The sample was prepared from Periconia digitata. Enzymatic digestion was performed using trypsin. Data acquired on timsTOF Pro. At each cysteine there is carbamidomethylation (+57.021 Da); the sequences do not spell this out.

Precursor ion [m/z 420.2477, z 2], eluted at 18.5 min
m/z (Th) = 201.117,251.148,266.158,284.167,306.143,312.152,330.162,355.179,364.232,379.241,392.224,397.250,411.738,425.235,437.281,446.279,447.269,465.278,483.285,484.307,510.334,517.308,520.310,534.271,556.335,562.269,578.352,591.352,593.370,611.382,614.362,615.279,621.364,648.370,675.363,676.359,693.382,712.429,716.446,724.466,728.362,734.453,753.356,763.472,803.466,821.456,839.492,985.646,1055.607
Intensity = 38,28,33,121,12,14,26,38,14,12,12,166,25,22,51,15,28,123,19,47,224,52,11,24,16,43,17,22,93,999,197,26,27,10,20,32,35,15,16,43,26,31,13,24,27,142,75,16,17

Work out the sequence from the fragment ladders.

Precursor at m/z 420.2477 and 2+, hence neutral mass 838.481 Da.

y fragments, read from the C-terminus, starting with one water and one proton (19.018):
y2 284.167: +265.149 = a gap (could be H + K, in either order)
y3 397.250: +113.083 = L/I
y4 510.334: +113.084 = L/I
y5 611.382: +101.048 = T
y6 724.466: +113.084 = L/I
Intact peptide (MH+) less the final y ion: 115.02 = D

Reading from the N-terminal end, the b series starts at a proton (1.007):
b ion 330.162: +329.155 = a stretch that the mass alone does not identify
b ion 556.335: +226.173 = tentatively L/I + L/I
b ion 693.382: +137.047 = H
Gap from the last b ion to MH+ - H2O: 128.10 = K

The spectrum is assigned to DLTLLHK, calculated mass 838.491 Da. The masses do not tell L from I, so that choice is not read from the ladders.

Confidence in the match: 0.99
Explained peaks: y2 = 284.167, y3 = 397.250, y4 = 510.334, y5 = 611.382, y6 = 724.466, b3 = 330.162, b5 = 556.335, b6 = 693.382, y2-18 = 266.158, y3-18 = 379.241, y5-18 = 593.370, b3-18 = 312.152, b4-18 = 425.235, b6-18 = 675.363, a2 = 201.117, p-17(2+) = 411.738, p = 839.492, LH internal = 251.148, LLH internal = 364.232, TLLH internal = 465.278